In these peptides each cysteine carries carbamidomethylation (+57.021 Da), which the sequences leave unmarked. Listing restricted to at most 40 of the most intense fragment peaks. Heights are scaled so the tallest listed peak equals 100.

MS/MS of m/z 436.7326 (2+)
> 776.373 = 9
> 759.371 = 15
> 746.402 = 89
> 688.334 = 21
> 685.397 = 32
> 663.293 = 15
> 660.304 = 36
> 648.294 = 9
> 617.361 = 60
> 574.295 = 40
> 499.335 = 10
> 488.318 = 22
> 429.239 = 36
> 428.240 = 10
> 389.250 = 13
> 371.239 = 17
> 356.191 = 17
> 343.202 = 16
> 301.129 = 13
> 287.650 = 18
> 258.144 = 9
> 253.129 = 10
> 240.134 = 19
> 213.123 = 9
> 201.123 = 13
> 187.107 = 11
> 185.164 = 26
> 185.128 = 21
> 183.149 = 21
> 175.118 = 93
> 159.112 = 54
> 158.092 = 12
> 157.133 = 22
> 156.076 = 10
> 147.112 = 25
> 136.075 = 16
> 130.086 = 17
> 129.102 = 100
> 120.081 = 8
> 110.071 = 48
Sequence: IANPQSSR, 98%
Modified residues: none
Molecular formula: C35H61N13O13
Calculated monoisotopic mass: 871.4512 Da
Bond coverage: 4 of 7
Residues whose order the peaks leave open: P4-S7
Peak annotations:
> 776.373 = 9 "?"
> 759.371 = 15 "y7"
> 746.402 = 89 "?"
> 688.334 = 21 "y6"
> 685.397 = 32 "?"
> 663.293 = 15 "?"
> 660.304 = 36 "?"
> 648.294 = 9 "?"
> 617.361 = 60 "?"
> 574.295 = 40 "y5"
> 499.335 = 10 "?"
> 488.318 = 22 "?"
> 429.239 = 36 "?"
> 428.240 = 10 "?"
> 389.250 = 13 "?"
> 371.239 = 17 "?"
> 356.191 = 17 "?"
> 343.202 = 16 "?"
> 301.129 = 13 "?"
> 287.650 = 18 "y5 2+"
> 258.144 = 9 "?"
> 253.129 = 10 "?"
> 240.134 = 19 "?"
> 213.123 = 9 "?"
> 201.123 = 13 "?"
> 187.107 = 11 "?"
> 185.164 = 26 "?"
> 185.128 = 21 "b2"
> 183.149 = 21 "?"
> 175.118 = 93 "y1"
> 159.112 = 54 "?"
> 158.092 = 12 "y1-NH3"
> 157.133 = 22 "a2"
> 156.076 = 10 "?"
> 147.112 = 25 "?"
> 136.075 = 16 "?"
> 130.086 = 17 "?"
> 129.102 = 100 "?"
> 120.081 = 8 "?"
> 110.071 = 48 "?"

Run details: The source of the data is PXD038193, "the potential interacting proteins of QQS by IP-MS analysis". The sample under study is from Arabidopsis thaliana. The sample: material: anthers; time: flower stage 12-15; genotype: QQS overexpression (35S:QQS-Flag); extract: anti-FLAG immunoprecipitation. The peptides come from proteins digested with trypsin. Mass spectrometer: LTQ. Fragmentation method: HCD.